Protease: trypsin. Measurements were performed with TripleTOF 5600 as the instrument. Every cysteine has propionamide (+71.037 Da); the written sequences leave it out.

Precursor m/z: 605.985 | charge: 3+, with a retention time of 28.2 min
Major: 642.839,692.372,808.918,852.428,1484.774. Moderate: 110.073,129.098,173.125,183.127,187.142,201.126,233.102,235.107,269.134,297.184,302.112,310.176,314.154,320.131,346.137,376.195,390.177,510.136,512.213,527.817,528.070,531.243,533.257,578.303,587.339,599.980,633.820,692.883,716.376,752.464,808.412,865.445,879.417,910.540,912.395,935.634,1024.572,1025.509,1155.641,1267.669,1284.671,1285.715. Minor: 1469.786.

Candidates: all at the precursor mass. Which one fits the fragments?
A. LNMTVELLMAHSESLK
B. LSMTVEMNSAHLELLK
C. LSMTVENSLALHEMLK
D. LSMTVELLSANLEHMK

B.

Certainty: very high
Fragment ions:
692.372	y(12)²⁺
642.839	y(11)²⁺
1484.774	y(13)
633.820	y(11)-H2O²⁺
314.154	b(3)-H2O
201.126	b(2)
808.412	y(14)²⁺
1284.671	y(11)
910.540	y(8)
173.125	a(2)
1155.641	y(10)
1024.572	y(9)
599.980	p-H2O³⁺
752.464	y(6)
110.073	immonium H
578.303	y(10)²⁺
187.142	y(3)²⁺
320.131	int SMT